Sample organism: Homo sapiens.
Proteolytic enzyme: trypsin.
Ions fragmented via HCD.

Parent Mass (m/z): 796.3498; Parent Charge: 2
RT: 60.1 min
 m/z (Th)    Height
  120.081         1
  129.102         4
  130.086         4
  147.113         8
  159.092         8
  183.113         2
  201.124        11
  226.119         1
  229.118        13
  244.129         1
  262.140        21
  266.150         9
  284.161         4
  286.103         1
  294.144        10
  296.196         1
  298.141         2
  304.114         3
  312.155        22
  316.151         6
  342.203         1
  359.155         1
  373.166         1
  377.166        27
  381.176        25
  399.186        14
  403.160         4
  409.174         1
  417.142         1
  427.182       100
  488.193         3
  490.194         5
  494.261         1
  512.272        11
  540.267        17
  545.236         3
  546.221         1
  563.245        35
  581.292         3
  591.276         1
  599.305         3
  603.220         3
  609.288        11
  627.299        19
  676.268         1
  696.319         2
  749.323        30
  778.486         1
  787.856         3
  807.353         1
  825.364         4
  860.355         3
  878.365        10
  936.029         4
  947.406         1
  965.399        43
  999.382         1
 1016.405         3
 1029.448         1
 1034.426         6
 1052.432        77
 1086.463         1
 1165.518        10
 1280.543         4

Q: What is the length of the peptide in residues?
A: Residues: 13.

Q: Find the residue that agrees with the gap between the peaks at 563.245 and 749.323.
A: The distance between the peaks is 186.078, which fits the residue mass of tryptophan (W), 186.079.

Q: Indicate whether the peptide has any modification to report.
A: Yes. Modification list: cyclisation to pyroglutamate on the N-terminus.

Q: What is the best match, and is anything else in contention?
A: [Gln->pyro-Glu]-QSLDLSSEWWDDK
Assignment confidence: 99%

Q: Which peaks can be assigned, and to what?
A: 427.18 b4 | 1052.43 y8 | 965.40 y7 | 563.25 y4 | 749.32 y5 | 377.17 y3 | 312.16 b3 | 262.14 y2 | 627.30 b6 | 540.27 b5 | 399.19 a4 | 229.12 internal-LD | 609.29 b6-H2O | 512.27 a5 | 201.12 internal-SL | 1165.52 y9 | 878.37 y6 | 294.14 b3-H2O | 147.11 y1 | 159.09 imm. W | 1034.43 y8-H2O | 316.15 internal-SLD | 490.19 internal-SSEW | 129.10 y1-H2O | 284.16 a3 | 1280.54 y10 | 130.09 y1-NH3 | 403.16 internal-SEW | 825.36 b8-H2O | 304.11 internal-SSE | 603.22 internal-WWDD | 860.36 y6-H2O | 488.19 internal-WWD | 545.24 y4-H2O | 599.31 a6 | 696.32 b7-H2O | 298.14 internal-SLD-H2O | 183.11 internal-SL-H2O | 373.17 internal-WW | 417.14 internal-WDD | 1029.45 b9 | 286.10 internal-SSE-H2O | 546.22 y4-NH3 | 409.17 b4-H2O | 359.16 y3-H2O | 342.20 internal-LDL | 244.13 y2-H2O